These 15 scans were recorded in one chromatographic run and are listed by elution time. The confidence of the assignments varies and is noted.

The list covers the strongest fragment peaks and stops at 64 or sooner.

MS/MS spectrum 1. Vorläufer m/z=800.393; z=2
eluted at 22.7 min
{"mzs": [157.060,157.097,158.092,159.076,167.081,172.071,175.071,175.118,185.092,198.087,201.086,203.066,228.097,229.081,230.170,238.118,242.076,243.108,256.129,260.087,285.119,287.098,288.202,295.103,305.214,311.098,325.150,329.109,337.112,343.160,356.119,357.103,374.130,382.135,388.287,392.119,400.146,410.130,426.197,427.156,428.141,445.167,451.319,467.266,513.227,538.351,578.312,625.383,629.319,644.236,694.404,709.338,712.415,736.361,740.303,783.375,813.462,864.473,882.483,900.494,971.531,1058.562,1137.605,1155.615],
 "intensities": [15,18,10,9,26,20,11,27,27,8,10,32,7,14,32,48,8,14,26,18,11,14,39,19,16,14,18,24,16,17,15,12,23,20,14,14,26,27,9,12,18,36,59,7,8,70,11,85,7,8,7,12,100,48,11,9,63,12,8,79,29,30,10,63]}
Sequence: SDGNAPSASTSSSK[TMTpro]
Confidence: almost certain, 99%
Modifications: a TMTpro tag on K14
Calculated mass: 1598.7708 Da
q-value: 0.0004
Taxon: Mus musculus
Labelled peaks: 712.415 = y4, 625.383 = y3, 900.494 = y6, 538.351 = y2, 1155.615 = y9, 813.462 = y5, 451.319 = y1, 238.118 = int(APS-H2O), 445.167 = b5, 203.066 = b2, 1058.562 = y8, 971.531 = y7, 185.092 = int(PS), 256.129 = int(APS), 167.081 = int(PS-H2O), 374.130 = b4, 172.071 = int(GN), 428.141 = b5-NH3, 260.087 = b3, 157.097 = int(PS-CO), 343.160 = int(PSAS), 305.214 = cleaved tag, 356.119 = b4-H2O, 287.098 = int(DGN), 243.108 = int(GNA), 427.156 = b5-H2O, 357.103 = b4-NH3, 175.071 = a2, 578.312 = y9++, 1137.605 = y9-H2O, 159.076 = int(SA), 882.483 = y6-H2O, 242.076 = b3-H2O, 694.404 = y4-H2O

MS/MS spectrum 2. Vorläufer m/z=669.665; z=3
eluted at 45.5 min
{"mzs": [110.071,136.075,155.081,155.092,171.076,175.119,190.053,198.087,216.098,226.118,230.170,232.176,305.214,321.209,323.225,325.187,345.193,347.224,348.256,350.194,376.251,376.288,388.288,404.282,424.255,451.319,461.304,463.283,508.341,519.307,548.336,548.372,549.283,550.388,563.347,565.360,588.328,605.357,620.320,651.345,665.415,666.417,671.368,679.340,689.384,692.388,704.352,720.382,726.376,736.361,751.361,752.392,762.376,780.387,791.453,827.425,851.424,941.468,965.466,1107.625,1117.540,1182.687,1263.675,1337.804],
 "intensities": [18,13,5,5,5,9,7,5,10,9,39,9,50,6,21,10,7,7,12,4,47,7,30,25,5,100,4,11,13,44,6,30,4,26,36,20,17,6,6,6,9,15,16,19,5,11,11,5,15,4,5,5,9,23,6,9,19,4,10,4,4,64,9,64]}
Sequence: [TMTpro]-VDC[Carbamidomethyl]TANTNTC[Carbamidomethyl]N[Deamidated]K[TMTpro]
Confidence: highly likely, 90%
Alternatives: [TMTpro]-VDC[Carbamidomethyl]TANTN[Deamidated]TC[Carbamidomethyl]NK[TMTpro], less likely, 5%
Modifications: a TMTpro tag on the N-terminus, carbamidomethylation on C3, carbamidomethylation on C10, deamidation on N11 and a TMTpro tag on K12
Calculated mass: 2005.9694 Da
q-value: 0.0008
Taxon: Mus musculus
Labelled peaks for the leading candidate: 451.319 = y1, 305.214 = cleaved tag, 519.307 = b2, 404.282 = b1, 780.387 = b4, 679.340 = b3, 851.424 = b5, 726.376 = y3, 965.466 = b6, 762.376 = b4-H2O, 827.425 = y4, 376.288 = a1, 651.345 = a3, 548.336 = y2-H2O, 752.392 = a4, 941.468 = y5

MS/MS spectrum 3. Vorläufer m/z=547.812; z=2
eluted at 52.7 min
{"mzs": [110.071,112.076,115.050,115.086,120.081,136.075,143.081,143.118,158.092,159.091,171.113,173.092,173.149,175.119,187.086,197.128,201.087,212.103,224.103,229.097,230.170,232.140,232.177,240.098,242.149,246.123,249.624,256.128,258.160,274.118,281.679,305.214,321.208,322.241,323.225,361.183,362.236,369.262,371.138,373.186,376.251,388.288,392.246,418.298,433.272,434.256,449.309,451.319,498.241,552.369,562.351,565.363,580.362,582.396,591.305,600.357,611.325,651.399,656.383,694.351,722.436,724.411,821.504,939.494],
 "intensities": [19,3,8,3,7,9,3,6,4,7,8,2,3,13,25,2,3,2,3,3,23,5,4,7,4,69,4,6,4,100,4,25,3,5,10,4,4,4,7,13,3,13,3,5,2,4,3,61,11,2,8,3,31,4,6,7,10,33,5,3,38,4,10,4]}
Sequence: SWVAAEK[TMTpro]
Confidence: almost certain, 98%
Modifications: a TMTpro tag on K7
Calculated mass: 1093.6092 Da
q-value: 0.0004
Taxon: Mus musculus
Labelled peaks: 274.118 = b2, 246.123 = a2, 451.319 = y1, 722.436 = y4, 651.399 = y3, 580.362 = y2, 305.214 = cleaved tag, 373.186 = b3, 821.504 = y5, 562.351 = y2-H2O, 171.113 = int(VA), 159.091 = Imm-W, 143.118 = int(VA-CO), 242.149 = int(VAA), 201.087 = int(AE), 115.086 = int(AA-CO), 143.081 = int(AA), 173.092 = int(AE-CO)

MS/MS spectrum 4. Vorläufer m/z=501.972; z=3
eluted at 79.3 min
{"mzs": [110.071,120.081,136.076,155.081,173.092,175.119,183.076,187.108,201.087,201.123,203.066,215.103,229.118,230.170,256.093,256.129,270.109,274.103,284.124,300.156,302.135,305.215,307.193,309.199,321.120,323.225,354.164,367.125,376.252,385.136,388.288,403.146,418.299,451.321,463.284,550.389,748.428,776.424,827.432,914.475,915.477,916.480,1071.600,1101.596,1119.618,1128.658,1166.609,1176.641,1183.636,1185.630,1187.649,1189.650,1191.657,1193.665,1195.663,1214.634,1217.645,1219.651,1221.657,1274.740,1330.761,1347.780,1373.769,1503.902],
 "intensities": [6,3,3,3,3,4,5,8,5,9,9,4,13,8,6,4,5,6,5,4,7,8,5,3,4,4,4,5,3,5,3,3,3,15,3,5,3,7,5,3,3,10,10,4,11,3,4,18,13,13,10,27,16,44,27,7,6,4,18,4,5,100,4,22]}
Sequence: unidentified

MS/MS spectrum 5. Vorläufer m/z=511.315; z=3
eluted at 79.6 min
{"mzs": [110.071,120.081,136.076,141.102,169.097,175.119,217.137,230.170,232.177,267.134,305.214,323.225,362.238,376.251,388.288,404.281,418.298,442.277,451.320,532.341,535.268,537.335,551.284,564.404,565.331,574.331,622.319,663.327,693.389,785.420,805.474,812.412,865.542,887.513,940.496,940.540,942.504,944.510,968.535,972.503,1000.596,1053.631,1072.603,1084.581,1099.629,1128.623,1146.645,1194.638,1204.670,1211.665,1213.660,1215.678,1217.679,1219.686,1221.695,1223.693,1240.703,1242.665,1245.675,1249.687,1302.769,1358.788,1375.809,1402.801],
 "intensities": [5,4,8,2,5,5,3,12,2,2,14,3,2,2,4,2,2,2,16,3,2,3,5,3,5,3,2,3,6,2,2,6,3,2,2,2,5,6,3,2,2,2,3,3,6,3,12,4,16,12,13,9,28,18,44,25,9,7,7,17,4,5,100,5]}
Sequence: [TMTpro]-GAVIATELK[TMTpro], carrying a sodium ion in place of a proton (+21.982 Da) at an undetermined site
Confidence: about even, 40%
Labelled peaks: 451.320 = y1, 305.214 = cleaved tag, 968.535 = b7, 532.341 = b3, 564.404 = y2, 887.513 = y5, 362.238 = b1, 940.540 = a7, 1000.596 = y6

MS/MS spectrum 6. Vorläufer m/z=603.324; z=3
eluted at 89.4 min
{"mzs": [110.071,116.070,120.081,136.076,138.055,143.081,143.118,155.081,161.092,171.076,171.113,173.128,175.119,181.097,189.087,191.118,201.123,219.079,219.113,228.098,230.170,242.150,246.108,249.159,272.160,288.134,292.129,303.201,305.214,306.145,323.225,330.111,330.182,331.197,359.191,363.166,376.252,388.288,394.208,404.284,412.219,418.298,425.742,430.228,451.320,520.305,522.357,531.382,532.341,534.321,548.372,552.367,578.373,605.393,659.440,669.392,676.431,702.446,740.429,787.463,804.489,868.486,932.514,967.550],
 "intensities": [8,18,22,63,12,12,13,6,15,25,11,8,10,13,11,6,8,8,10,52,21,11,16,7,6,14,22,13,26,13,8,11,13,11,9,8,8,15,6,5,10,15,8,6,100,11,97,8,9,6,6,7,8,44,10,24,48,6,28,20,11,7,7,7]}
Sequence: STGLAFSLYQAM[Oxidation]AK[TMTpro]
Confidence: almost certain, 99%
Modifications: oxidation on M12 and a TMTpro tag on K14
Calculated mass: 1806.9511 Da
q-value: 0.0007
Taxon: Mus musculus
Labelled peaks: 451.320 = y1, 522.357 = y2, 136.076 = Imm-Y, 228.098 = b3-H2O, 676.431 = y4-CH4SO, 605.393 = y3-CH4SO, 740.429 = y4, 305.214 = cleaved tag, 171.076 = b2-H2O, 669.392 = y3, 292.129 = int(YQ), 120.081 = Imm-F, 246.108 = b3, 161.092 = a2, 288.134 = int(AFS-H2O), 143.118 = int(GL-CO), 306.145 = int(AFS), 331.197 = a4, 189.087 = b2, 242.150 = int(GLA), 804.489 = y5-CH4SO, 171.113 = int(GL), 219.113 = int(AF), 412.219 = b5-H2O, 359.191 = b4, 219.079 = int(AM[Oxidation]), 173.128 = int(SL-CO), 363.166 = int(YQA), 201.123 = int(SL), 967.550 = y6-CH4SO, 868.486 = y5, 191.118 = int(AF-CO), 272.160 = int(TGL), 430.228 = b5

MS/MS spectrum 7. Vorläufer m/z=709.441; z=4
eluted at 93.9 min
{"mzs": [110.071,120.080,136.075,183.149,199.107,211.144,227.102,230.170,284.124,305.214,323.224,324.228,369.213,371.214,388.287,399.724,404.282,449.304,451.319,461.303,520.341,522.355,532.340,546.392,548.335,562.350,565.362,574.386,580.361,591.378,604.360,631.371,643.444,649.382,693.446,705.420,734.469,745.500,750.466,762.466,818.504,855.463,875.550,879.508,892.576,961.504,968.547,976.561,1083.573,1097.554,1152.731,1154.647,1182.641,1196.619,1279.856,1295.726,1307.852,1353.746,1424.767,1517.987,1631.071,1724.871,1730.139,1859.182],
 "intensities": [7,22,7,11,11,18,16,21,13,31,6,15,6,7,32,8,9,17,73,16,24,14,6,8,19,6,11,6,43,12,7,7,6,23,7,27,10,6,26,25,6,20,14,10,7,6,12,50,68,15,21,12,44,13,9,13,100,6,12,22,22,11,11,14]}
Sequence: K[TMTpro]DTIIK[TMTpro]PLLVEPEGLEK[TMTpro]
Confidence: almost certain, 98%
Modifications: a TMTpro tag on K1, a TMTpro tag on K6 and a TMTpro tag on K17
Calculated mass: 2833.7350 Da
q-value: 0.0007
Taxon: Bos taurus
Labelled peaks: 1307.852 = b6, 451.319 = y1, 976.561 = y6, 580.361 = y2, 305.214 = cleaved tag, 750.466 = y4, 762.466 = b4, 520.341 = a2, 649.382 = b3, 1517.987 = b8, 1631.071 = b9, 548.335 = b2, 211.144 = int(PL), 227.102 = int(EP), 324.228 = int(PLL), 1859.182 = b11, 875.550 = b5, 284.124 = int(PEG), 199.107 = int(EP-CO), 1730.139 = b10, 183.149 = int(PL-CO), 734.469 = a4, 879.508 = y5, 1279.856 = a6, 546.392 = int(IK[TMTpro]), 631.371 = b3-H2O, 693.446 = y3, 562.350 = y2-H2O, 643.444 = int(IK[TMTpro]P)

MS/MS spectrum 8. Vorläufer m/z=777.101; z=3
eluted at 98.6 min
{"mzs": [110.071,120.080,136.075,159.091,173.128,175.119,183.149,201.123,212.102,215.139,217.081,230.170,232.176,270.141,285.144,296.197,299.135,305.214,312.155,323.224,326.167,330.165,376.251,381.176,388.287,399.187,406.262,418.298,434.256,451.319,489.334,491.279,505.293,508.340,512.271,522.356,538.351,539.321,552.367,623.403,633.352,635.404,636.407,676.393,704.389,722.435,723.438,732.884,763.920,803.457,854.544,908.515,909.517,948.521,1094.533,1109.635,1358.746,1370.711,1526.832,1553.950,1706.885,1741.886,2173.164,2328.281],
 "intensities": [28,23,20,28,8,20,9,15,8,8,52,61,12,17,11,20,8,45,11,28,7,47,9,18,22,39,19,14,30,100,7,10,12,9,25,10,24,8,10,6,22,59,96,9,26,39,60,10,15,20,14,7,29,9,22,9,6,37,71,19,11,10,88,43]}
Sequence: [TMTpro]-EAQAVPATLQELEATK[TMTpro] + a sodium ion in place of a proton (+21.982 Da) (site open)
Confidence: highly likely, 90%
Taxon: Mus musculus
Labelled peaks: 451.319 = y1, 1526.832 = y11, 305.214 = cleaved tag, 434.256 = b1, 704.389 = b4, 633.352 = b3, 803.457 = b5, 406.262 = a1, 763.920 = y11++, 505.293 = b2, 1706.885 = b13, 552.367 = y2, 948.521 = y15++, 676.393 = a4, 1358.746 = y9, 623.403 = y3

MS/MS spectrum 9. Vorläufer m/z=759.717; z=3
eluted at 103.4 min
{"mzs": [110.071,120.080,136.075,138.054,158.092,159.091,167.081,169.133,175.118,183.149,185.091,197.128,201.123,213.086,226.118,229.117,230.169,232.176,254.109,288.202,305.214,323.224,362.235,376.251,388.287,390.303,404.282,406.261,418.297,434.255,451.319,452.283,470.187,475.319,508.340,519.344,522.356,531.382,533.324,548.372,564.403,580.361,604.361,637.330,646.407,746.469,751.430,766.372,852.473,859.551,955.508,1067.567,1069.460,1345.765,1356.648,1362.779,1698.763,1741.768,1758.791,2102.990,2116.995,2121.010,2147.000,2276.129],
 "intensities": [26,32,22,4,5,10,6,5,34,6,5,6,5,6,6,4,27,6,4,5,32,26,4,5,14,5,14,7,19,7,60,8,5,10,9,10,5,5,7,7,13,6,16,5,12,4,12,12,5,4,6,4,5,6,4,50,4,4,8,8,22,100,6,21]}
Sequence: [TMTpro]-TIPGTALVEMGDEYAVER plus a sodium ion in place of a proton (+21.982 Da), site not determined
Confidence: about even, 40%
Labelled peaks: 175.118 = y1, 305.214 = cleaved tag, 136.075 = Imm-Y, 766.372 = y6, 519.344 = b2, 1758.791 = y16, 406.261 = b1, 158.092 = y1-NH3, 637.330 = y5, 1069.460 = y9, 1741.768 = y16-NH3

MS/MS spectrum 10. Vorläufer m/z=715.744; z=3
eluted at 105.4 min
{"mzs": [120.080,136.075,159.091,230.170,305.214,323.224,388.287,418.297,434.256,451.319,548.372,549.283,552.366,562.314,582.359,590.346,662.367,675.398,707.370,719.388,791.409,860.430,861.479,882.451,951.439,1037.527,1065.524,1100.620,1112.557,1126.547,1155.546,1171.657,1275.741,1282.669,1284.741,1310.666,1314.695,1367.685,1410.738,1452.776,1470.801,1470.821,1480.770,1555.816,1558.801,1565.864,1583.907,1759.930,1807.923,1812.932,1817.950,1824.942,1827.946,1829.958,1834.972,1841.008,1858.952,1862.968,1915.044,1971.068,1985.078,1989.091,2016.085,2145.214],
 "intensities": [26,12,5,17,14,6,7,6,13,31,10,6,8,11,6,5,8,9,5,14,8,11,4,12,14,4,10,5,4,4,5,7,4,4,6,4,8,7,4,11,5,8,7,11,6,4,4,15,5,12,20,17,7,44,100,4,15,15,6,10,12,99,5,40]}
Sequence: [TMTpro]-EQLWLANEGLITK[TMTpro] and a sodium ion in place of a proton (+21.982 Da), position not fixed by the fragments
Confidence: highly likely, 90%
Taxon: Mus musculus
Labelled peaks: 2145.214 = p, 451.319 = y1, 305.214 = cleaved tag, 434.256 = b1, 1452.776 = a10, 562.314 = b2, 675.398 = b3, 552.366 = y2, 1470.821 = y10, 1367.685 = b9, 1171.657 = y8, 1480.770 = b10, 1284.741 = y9, 1100.620 = y7, 159.091 = Imm-W, 1310.666 = b8, 1282.669 = a8, 861.479 = b4, 1583.907 = y11

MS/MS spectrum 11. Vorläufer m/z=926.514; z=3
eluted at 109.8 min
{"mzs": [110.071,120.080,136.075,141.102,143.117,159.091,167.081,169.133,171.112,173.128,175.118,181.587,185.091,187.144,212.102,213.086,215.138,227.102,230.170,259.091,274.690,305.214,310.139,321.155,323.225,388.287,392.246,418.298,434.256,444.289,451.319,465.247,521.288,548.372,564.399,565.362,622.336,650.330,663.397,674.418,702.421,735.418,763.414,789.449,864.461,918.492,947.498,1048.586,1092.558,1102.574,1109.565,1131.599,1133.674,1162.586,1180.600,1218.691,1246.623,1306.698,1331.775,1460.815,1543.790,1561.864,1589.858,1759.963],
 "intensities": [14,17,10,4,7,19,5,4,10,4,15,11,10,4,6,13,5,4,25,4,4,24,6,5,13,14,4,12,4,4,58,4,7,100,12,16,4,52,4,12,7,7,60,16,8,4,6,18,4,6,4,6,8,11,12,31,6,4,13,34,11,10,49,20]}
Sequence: [TMTpro]-ESEIPASTIQTPSYGFSLLK[TMTpro] at M+1
Confidence: highly likely, 85%
Modifications: a TMTpro tag on the N-terminus and a TMTpro tag on K20
Calculated mass: 2775.5192 Da
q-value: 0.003
Taxon: Mus musculus
Labelled peaks: 763.414 = b4, 451.319 = y1, 650.330 = b3, 305.214 = cleaved tag, 120.080 = Imm-F, 564.399 = y2, 136.075 = Imm-Y, 521.288 = b2, 735.418 = a4, 622.336 = a3, 434.256 = b1

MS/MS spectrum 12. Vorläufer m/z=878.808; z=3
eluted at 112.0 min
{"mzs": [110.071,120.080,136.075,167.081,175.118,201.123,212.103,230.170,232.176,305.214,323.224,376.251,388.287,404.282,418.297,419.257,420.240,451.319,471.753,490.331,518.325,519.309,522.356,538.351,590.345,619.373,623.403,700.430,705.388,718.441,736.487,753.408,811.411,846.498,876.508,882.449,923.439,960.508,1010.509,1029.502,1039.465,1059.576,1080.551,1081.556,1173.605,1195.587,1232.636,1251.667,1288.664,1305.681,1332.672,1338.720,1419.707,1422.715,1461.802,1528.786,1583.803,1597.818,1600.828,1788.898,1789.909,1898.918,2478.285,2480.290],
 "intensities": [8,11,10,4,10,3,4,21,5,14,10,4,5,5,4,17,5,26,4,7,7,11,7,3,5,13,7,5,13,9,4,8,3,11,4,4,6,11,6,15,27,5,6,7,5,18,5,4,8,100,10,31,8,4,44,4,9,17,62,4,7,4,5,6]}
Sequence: [TMTpro]-NVTVQPDDPISFMQLTAK[TMTpro] with a sodium ion in place of a proton (+21.982 Da) (unlocalised)
Confidence: highly likely, 90%
Taxon: Mus musculus
Labelled peaks: 451.319 = y1, 1195.587 = b8, 419.257 = b1, 305.214 = cleaved tag, 619.373 = b3, 120.080 = Imm-F, 846.498 = b5, 718.441 = b4, 1789.909 = y13 isotope, 522.356 = y2, 623.403 = y3, 490.331 = a2, 1081.556 = b7 isotope, 518.325 = b2, 1080.551 = b7, 700.430 = b4-H2O, 1788.898 = y13, 1898.918 = b14, 736.487 = y4

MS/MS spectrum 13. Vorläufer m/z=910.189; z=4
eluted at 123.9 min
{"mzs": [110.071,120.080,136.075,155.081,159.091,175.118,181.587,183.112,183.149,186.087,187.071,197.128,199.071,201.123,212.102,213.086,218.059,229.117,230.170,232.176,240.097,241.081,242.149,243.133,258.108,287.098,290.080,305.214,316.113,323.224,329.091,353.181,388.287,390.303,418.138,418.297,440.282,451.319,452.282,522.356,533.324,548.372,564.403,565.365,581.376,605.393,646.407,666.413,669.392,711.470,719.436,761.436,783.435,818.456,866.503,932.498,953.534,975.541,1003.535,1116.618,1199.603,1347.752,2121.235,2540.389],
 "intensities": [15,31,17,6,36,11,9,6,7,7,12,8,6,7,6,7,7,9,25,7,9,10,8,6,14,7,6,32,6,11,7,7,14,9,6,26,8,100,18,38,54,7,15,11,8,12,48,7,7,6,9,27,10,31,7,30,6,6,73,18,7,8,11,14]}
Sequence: [TMTpro]-LDLN[Deamidated]GNALGEEGC[Carbamidomethyl]EQLQEVMDSFNM[Oxidation]AK[TMTpro]
Confidence: highly likely, 90%
Modifications: a TMTpro tag on the N-terminus, deamidation on N4, carbamidomethylation on C13, oxidation on M25 and a TMTpro tag on K27
Calculated mass: 3636.7243 Da
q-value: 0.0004
Taxon: Mus musculus
Labelled peaks: 451.319 = y1, 1003.535 = b7, 533.324 = b2, 646.407 = b3, 522.356 = y2, 305.214 = cleaved tag, 818.456 = b5, 120.080 = Imm-F, 932.498 = b6, 761.436 = b4, 418.297 = b1, 1116.618 = b8, 258.108 = int(EQ), 187.071 = int(GE), 605.393 = y3-CH4SO, 783.435 = y4, 229.117 = int(DL), 719.436 = y4-CH4SO, 240.097 = int(EQ-H2O), 390.303 = a1, 242.149 = int(QL), 287.098 = int(N[Deamidated]GN), 201.123 = int(DL-CO), 218.059 = int(GC[Carbamidomethyl]), 669.392 = y3, 866.503 = y5-CH4SO, 1199.603 = y8-CH4SO, 186.087 = int(NA), 418.138 = int(C[Carbamidomethyl]EQ), 953.534 = y6-CH4SO, 975.541 = a7, 316.113 = int(GEE), 290.080 = int(C[Carbamidomethyl]E)

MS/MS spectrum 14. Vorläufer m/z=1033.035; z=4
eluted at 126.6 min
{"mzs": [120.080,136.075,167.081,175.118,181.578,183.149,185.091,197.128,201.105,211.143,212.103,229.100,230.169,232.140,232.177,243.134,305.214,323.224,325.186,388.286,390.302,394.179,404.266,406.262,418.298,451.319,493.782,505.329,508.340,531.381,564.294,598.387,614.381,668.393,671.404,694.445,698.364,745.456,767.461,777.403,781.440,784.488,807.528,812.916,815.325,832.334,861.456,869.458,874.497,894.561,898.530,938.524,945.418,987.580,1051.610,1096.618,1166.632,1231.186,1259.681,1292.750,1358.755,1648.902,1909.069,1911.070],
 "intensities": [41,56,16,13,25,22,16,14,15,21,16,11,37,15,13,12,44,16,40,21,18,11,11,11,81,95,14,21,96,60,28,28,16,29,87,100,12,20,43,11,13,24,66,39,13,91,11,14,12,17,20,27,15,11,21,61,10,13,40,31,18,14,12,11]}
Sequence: [TMTpro]-LIYISSDYVFDGTNPPYTEEDIPSPLNLYGK[TMTpro]
Confidence: highly likely, 90%
Modifications: a TMTpro tag on the N-terminus and a TMTpro tag on K31
Calculated mass: 4128.1116 Da
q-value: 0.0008
Taxon: Mus musculus
Labelled peaks: 694.445 = b3, 508.340 = y2, 451.319 = y1, 671.404 = y3, 418.298 = b1, 807.528 = b4, 1096.618 = b7, 531.381 = b2, 136.075 = Imm-Y, 305.214 = cleaved tag, 767.461 = y4-NH3, 120.080 = Imm-F, 325.186 = int(PLN), 1259.681 = b8, 1292.750 = y9, 784.488 = y4, 183.149 = int(IP-CO), 211.143 = int(IP), 898.530 = y5, 390.302 = a1, 1358.755 = b9, 894.561 = b5, 212.103 = int(NP), 167.081 = int(PS-H2O), 185.091 = int(PS)

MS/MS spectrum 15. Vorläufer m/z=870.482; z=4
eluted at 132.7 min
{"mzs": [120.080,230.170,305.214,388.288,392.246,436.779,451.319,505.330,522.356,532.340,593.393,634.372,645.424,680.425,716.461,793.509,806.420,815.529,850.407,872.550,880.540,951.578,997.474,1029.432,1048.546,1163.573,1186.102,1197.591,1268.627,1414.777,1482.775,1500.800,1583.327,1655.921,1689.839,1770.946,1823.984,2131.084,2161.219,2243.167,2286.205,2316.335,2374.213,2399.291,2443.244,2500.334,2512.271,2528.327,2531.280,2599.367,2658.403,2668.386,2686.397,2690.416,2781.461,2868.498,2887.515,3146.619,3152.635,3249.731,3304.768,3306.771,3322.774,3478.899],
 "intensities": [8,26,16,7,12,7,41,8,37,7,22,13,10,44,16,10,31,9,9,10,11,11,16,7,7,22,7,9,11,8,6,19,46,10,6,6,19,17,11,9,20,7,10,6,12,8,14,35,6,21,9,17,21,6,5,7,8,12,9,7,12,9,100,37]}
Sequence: none found

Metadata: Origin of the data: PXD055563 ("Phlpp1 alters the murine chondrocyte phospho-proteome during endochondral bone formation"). Biological source: Mus musculus. Recorded for this sample: material: chondrocytes; extract: total protein (unenriched); fraction: 09. Protein digestion was performed with trypsin. Mass spectrometer: Orbitrap Fusion Lumos.